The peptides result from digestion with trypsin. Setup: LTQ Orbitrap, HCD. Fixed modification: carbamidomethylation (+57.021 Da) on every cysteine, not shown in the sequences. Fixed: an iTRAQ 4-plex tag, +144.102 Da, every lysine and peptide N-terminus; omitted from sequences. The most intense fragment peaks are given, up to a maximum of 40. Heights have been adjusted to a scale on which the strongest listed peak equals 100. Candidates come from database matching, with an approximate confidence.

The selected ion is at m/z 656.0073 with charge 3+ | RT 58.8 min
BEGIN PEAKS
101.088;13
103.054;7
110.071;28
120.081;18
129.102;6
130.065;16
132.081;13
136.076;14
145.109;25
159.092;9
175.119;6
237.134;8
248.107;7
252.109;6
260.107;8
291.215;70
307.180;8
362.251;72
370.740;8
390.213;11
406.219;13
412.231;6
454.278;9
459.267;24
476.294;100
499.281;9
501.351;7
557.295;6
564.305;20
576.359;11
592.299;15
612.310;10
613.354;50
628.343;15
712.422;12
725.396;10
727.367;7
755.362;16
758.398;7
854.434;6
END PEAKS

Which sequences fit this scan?
FNWYVDGVEVHNAK
Posterior probability: 0.99

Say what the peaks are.
- 110.07: immonium H
- 120.08: immonium F
- 136.08: immonium Y
- 145.11: whole tag
- 159.09: immonium W
- 237.13: internal-VH
- 252.11: internal-HN
- 291.22: y1
- 307.18: y4 2+
- 362.25: y2
- 406.22: b2
- 412.23: y6-H2O 2+
- 459.27: y3-NH3
- 476.29: y3
- 499.28: y8 2+
- 564.31: a3
- 592.30: b3
- 613.35: y4
- 712.42: y5
- 727.37: a4
- 755.36: b4
- 854.43: b5

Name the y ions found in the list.
y1, y2, y3, y4, y5 and y8.